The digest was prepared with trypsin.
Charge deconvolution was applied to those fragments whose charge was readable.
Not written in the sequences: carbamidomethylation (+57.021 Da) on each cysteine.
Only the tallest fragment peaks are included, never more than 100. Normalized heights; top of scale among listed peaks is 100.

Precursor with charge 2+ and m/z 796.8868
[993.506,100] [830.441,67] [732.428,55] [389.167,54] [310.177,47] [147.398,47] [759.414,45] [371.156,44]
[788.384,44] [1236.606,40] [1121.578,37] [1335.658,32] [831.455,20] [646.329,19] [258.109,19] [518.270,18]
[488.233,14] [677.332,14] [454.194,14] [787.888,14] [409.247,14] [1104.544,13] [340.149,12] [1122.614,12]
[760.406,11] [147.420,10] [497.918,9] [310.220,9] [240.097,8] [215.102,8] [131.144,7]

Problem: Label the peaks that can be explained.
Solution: 518.270 [y(4)], 646.329 [y(5)], 759.414 [y(6)], 830.441 [y(7)], 993.506 [y(8)], 1121.578 [y(9)], 1236.606 [y(10)], 1335.658 [y(11)], 258.109 [b(2)], 1104.544 [y(9)-NH3], 240.097 [b(2)-H2O], 340.149 [b(3)-NH3], 454.194 [b(4)-H2O], 787.888 [precursor-H2O^2+], 788.384 [precursor-NH3^2+], 215.102 [int. VD]

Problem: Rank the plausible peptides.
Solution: QEVDQYALQSQQR
Estimated confidence: high
Also possible: none found

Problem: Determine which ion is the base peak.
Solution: The peak at m/z 993.506 is assigned to y(8), which represents the last 8 residues (YALQSQQR), charge 1+.

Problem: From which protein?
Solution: 3-ketoacyl-CoA thiolase, mitochondrial-like (LOC113502219, A0A7E5WH75, Trichoplusia ni), residues 181 to 193.

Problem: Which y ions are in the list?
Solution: y4, y5, y6, y7, y8, y9, y10 and y11.

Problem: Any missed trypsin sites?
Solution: No missed sites.